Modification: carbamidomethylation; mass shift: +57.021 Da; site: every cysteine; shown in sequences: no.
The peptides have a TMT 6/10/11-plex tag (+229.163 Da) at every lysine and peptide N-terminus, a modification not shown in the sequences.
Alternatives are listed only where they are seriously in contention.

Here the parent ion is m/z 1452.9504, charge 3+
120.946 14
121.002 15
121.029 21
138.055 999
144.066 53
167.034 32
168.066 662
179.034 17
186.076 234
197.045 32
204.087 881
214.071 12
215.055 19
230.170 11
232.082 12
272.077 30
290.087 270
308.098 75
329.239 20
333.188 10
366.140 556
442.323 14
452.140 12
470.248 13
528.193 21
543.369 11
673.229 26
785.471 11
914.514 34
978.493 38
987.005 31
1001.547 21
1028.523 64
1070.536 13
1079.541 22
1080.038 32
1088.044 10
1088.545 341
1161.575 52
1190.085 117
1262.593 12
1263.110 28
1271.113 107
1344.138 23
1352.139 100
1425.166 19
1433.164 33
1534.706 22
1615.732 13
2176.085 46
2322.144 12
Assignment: VLTNQESPYQN[+2382.8202]HTGR via the M+1 peak
Probability: 90%
Mods: an N-glycan of composition HexNAc4Hex5Fuc1NeuGc2 on N11
Formula: C171[13C]4H280N31[15N]O95
Monoisotopic mass: 4354.8167 Da
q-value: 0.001
From protein: Complement C1q subcomponent subunit A (C1qa, P98086)
Taxon: Mus musculus
Observed mass: 4355.829 Da (M+1 peak)
Order not fixed by the main ion series: N4-Q5, P8-N11, T13-R15
Peak annotations:
| m/z | ion |
|---|---|
| 138.055 | HexNAc fragment oxonium |
| 144.066 | HexNAc fragment oxonium |
| 168.066 | HexNAc-2H2O oxonium |
| 186.076 | HexNAc-H2O oxonium |
| 204.087 | HexNAc oxonium |
| 230.170 | intact tag |
| 290.087 | NeuGc-H2O oxonium |
| 308.098 | NeuGc oxonium |
| 329.239 | b1 |
| 333.188 | y3 |
| 366.140 | HexHexNAc oxonium |
| 442.323 | b2 |
| 470.248 | y4 |
| 528.193 | Hex2HexNAc oxonium |
| 543.369 | b3 |
| 785.471 | b5 |
| 914.514 | b6 |
| 987.005 | Y0++ |
| 1001.547 | b7 |
| 1088.545 | Y1++ |
| 1161.575 | Y1+Fuc++ |
| 1190.085 | Y2++ |
| 1263.110 | Y2+Fuc++ |
| 1271.113 | Y3++ |
| 1352.139 | Y4++ |
| 1433.164 | Y5++ |
| 2176.085 | Y1 |
| 2322.144 | Y1+Fuc |

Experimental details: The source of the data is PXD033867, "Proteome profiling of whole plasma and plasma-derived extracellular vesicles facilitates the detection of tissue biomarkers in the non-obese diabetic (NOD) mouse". Source species: Mus musculus. Sample details: strain: NOD; fraction: HiRIEF fraction 02. The peptides come from proteins digested with trypsin. The instrument was Q Exactive HF, and the fragmentation method was HCD.